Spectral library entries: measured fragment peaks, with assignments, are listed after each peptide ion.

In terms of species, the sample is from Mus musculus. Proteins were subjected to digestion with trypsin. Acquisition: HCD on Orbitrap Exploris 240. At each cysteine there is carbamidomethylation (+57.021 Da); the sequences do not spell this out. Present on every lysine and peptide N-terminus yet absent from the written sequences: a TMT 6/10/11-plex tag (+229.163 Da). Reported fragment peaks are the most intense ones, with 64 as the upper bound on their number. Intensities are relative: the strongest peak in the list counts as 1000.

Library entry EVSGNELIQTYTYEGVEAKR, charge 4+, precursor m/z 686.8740
117.070,36
119.086,30
123.080,37
125.060,37
133.101,30
136.076,156 <imm. Y>
149.096,36
172.072,27 <int GN>
175.119,71 <y1>
177.091,34
212.103,58 <int QT-H2O>
230.114,42 <int QT>
230.170,62 <cleaved tag>
237.123,92 <int TY-CO>
242.150,51 <int IQ>
265.118,60 <int TY>
302.211,29 <y3(2+)>
359.212,68 <b1>
414.701,54
423.214,102
444.777,149 <y6(2+)>
458.282,102 <b2>
509.298,80 <y7(2+)>
527.303,32 <b3-H2O>
545.313,119 <b3>
552.624,43
586.387,29 <y3-NH3>
590.830,150 <y8(2+)>
602.335,150 <b4>
603.414,49 <y3>
641.354,273 <y9(2+)>
715.431,30 <y4-NH3>
716.378,369 <b5>
722.885,336 <y10(2+)>
732.459,34 <y4>
764.403,35 <y11-H2O(2+)>
773.409,384 <y11(2+)>
817.426,161 <a6>
819.921,88
828.437,114 <y12-H2O(2+)>
828.929,299 <y12-NH3(2+)>
837.439,365 <y12(2+)>
844.418,41
845.420,1000 <b6>
871.521,47 <y6-NH3>
876.463,30
884.976,38 <y13-H2O(2+)>
885.476,46 <y13-NH3(2+)>
888.547,117 <y6>
893.981,138 <y13(2+)>
930.509,57 <a7>
941.479,31 <b7-NH3>
958.505,465 <b7>
1000.565,31 <y7-NH3>
1017.590,83 <y7>
1071.590,91 <b8>
1180.653,71 <y8>
1281.701,81 <y9>
1287.642,29
1388.688,40
1444.763,37 <y10>
1499.725,32
1516.748,27
1517.748,37
Probability: 0.99

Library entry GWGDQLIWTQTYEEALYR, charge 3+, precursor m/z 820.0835
110.071,45
117.070,119
119.086,99
120.081,63
121.065,66
121.101,79
123.081,108
125.060,83
132.081,56
133.065,67
133.101,103
135.081,61
136.076,135 <imm. Y>
141.091,56
143.086,55
145.101,77
147.081,50
147.117,47
149.096,102
151.076,64
157.101,81
159.092,652 <imm. W>
159.117,63
161.096,55
167.107,46
169.102,51
175.112,82
175.119,211 <y1>
177.091,89
179.107,42
183.117,53
193.122,68
195.102,44
201.128,49
212.103,41 <int TQ-H2O>
219.138,57
230.114,78 <int TQ>
230.170,79 <cleaved tag>
321.156,57 <y2-NH3>
323.164,48
338.183,88 <y2>
451.267,67 <y3>
473.271,77 <b2>
522.305,166 <y4>
530.293,71 <b3>
593.317,79
645.320,508 <b4>
651.347,162 <y5>
662.346,96
745.384,108 <a5>
773.379,1000 <b5>
780.390,193 <y6>
858.469,220 <a6>
886.464,911 <b6>
943.453,273 <y7>
971.553,79 <a7>
999.548,466 <b7>
1044.501,306 <y8>
1155.539,97 <y9-NH3>
1172.561,178 <y9>
1185.628,47 <b8>
1273.608,243 <y10>
1441.677,42 <y11-H2O>
1459.688,213 <y11>
Probability: 0.99